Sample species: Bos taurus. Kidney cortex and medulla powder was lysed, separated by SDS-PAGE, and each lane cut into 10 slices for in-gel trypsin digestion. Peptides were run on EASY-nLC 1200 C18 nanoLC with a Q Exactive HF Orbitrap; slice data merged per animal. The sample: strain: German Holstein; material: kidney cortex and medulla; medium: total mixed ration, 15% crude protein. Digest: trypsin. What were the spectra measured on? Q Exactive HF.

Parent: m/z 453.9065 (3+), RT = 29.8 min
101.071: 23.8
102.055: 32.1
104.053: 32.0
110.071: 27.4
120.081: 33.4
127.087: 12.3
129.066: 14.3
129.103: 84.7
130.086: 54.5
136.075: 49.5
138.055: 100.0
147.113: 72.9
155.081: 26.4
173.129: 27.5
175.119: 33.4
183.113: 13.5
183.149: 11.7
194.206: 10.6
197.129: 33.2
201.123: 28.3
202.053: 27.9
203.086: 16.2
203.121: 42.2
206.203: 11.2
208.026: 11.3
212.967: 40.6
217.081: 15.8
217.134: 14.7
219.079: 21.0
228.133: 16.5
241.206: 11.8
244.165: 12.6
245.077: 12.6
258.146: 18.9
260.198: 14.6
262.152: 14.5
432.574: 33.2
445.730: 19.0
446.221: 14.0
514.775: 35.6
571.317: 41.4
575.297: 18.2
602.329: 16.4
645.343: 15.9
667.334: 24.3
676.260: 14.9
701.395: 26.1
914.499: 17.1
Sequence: AM[Oxidation]LNNVVRPSDK
Confidence: 99%
Modifications: oxidation on M2
Calculated monoisotopic mass: 1358.6976 Da
Source protein: Protein HTATIP2 (HTATIP2, A0AAA9SZM8)
Taxon: Bos taurus
Residues whose order the peaks leave open: A1-M2, N4-V6, P9-D11
Identified fragments: 104.053 is immonium M; 129.103 is y1-H2O; 130.086 is y1-NH3; 147.113 is y1; 155.081 is b2-CH4SO; 219.079 is b2; 432.574 is parent-CH4SO³⁺; 446.221 is y4; 514.775 is y9²⁺; 571.317 is y10²⁺; 602.329 is y5; 701.395 is y6; 914.499 is b8